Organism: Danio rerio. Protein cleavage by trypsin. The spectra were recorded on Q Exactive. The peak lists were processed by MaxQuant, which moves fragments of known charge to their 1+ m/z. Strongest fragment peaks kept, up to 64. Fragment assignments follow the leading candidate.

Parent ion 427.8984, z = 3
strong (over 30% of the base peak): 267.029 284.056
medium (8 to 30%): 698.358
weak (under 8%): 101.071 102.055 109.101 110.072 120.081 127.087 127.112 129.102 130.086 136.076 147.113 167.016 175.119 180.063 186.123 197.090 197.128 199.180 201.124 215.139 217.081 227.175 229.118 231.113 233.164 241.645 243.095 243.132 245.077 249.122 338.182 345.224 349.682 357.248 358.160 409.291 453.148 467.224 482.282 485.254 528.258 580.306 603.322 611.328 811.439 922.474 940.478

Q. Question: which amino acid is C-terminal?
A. Arginine, i.e. R.

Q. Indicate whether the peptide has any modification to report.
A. No, nothing to report.

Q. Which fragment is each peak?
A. 102.06 = imm E, 110.07 = imm H, 175.12 = y_1, 199.18 = a_2, 227.18 = b_2, 241.65 = y_4++, 345.22 = y_3, 349.68 = y_6++, 482.28 = y_4, 528.26 = y_9++, 611.33 = y_5, 698.36 = y_6, 811.44 = y_7, 922.47 = y_8-H2O, 940.48 = y_8

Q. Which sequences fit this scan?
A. ILDEISEHGIR
Confidence: 0.99

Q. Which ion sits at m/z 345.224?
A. m/z 345.224 = y_3; the last 3 residues (GIR), charge 1+.

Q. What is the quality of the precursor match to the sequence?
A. Referenced to the computed m/z of 427.8981, the error is +0.7 ppm.

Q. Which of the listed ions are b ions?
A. b2.

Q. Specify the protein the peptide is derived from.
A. Uncharacterized protein isoform X1 (zgc:63587, A0A8M2BJN0), residues 198 to 208.